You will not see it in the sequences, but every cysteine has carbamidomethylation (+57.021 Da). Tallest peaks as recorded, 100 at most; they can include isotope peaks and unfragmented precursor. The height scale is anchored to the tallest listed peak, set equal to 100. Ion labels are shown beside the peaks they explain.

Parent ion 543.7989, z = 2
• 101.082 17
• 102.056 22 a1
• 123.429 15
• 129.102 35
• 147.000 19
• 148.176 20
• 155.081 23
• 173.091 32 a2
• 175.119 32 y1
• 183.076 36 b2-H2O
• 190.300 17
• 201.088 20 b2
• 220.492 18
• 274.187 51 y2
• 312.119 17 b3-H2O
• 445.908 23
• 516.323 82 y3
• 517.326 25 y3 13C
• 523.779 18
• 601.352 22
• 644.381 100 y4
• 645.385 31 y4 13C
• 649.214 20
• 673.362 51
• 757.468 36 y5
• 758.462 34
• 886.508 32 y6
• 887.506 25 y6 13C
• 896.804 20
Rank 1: EAELQK(gg)VR (firm, 99%)
Precursor error: +0.3 ppm
Bond coverage: 6 of 7
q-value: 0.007
Taxon: Homo sapiens
Order taken from the database: E1-A2

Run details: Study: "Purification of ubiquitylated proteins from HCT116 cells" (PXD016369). Derived from Homo sapiens. Recorded for this sample: strain: HCT116; material: cells; health: colon carcinoma; treatment: untreated; dose: 0 M; time: 0 min; extract: di-Gly peptide enrichment of TUBE-captured ubiquitylated proteins. The proteins had been digested by trypsin. Recorded on Q Exactive.